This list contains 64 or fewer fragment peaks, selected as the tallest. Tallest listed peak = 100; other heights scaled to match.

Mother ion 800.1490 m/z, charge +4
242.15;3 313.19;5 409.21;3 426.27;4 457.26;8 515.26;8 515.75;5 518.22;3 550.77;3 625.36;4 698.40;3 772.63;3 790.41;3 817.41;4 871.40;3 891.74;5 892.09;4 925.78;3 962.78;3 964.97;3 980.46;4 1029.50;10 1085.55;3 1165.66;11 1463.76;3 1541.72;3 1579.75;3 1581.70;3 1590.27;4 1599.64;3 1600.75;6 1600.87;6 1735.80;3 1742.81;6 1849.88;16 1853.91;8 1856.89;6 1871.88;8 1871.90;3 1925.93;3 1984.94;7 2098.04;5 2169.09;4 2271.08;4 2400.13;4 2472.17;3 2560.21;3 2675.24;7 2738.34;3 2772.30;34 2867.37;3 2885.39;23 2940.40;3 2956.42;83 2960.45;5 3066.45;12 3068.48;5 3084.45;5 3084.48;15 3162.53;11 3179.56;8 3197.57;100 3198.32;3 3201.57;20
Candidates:
#1 LQAIVDSAEKDGVHFDQMIAPDNKDGQQK | 99%
Precursor mass error: +6.6 ppm
Bond coverage: 15 of 28
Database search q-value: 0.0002
Order taken from the database: D6-A8, K10-V13, F15-Q17, P21-D22, N23-D25, G26-K29
Annotated peaks: b2 (242.15); b3 (313.19); y7(2+) (409.21); b4 (426.27); y9(2+) (515.26); y10(2+) (550.77); y7 (817.41); y24(3+) (891.74); y9 (1029.50); b14 (1463.76); b17 (1853.91); y16 (1871.88); b18 (1984.94); b19 (2098.04); b20 (2169.09); y20 (2271.08); y21 (2400.13); b25 (2738.34); y25 (2772.30); y26-18 (2867.37); y26 (2885.39); y27 (2956.42); y28-18 (3066.45); y28 (3084.48); precursor (3197.57)

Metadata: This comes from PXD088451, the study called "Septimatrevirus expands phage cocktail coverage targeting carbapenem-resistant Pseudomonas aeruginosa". The digesting enzyme was trypsin. Instrument for these spectra: timsTOF HT.